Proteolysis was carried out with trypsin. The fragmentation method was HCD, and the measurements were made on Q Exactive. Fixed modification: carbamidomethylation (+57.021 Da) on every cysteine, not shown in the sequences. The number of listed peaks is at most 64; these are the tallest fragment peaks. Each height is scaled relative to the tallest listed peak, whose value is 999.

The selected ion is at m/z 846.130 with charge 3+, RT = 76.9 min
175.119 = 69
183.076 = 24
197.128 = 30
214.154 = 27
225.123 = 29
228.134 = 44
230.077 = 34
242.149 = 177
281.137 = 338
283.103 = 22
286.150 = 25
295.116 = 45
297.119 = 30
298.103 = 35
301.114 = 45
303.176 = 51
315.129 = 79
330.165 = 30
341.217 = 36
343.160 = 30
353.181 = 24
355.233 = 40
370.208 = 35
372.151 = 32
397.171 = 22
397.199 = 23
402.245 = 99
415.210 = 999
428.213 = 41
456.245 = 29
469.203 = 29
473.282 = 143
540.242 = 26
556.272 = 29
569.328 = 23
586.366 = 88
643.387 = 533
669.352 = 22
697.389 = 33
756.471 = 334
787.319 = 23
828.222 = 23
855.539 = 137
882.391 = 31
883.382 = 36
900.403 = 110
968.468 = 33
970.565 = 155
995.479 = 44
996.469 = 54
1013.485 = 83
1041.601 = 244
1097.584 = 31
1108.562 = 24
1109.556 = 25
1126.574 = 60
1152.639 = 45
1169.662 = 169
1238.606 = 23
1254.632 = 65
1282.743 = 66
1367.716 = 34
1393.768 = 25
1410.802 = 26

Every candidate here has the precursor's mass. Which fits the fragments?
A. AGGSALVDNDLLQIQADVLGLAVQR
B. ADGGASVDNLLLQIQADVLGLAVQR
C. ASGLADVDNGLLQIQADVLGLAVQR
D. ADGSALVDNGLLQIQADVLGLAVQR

Best fit: B
Matched fragment ions of the b and y series: 18 for A, 21 for B, 18 for C and 18 for D.

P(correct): 99%
Peak assignments:
y1: 175.12
int LQ-CO: 214.15
int NL: 228.13
int DN: 230.08
int LQ: 242.15
b4-H2O: 283.10
y2-NH3: 286.15
b4: 301.11
y2: 303.18
int QAD: 315.13
int NLL: 341.22
int DNL: 343.16
int LLQ: 355.23
int QIQ: 370.21
b5: 372.15
y3: 402.25
int IQAD: 428.21
int DNLL: 456.25
y4: 473.28
b7-H2O: 540.24
y5: 586.37
y6: 643.39
y13-NH3^2: 697.39
y7: 756.47
b9: 787.32
y8: 855.54
b10-H2O: 882.39
b10-NH3: 883.38
b10: 900.40
y9: 970.57
b11-H2O: 995.48
b11-NH3: 996.47
b11: 1013.49
y10: 1041.60
b12-H2O: 1108.56
b12-H2O M+1: 1109.56
b12: 1126.57
y11-NH3: 1152.64
y11: 1169.66
b13: 1254.63
y12: 1282.74
b14: 1367.72
y13-NH3: 1393.77
y13: 1410.80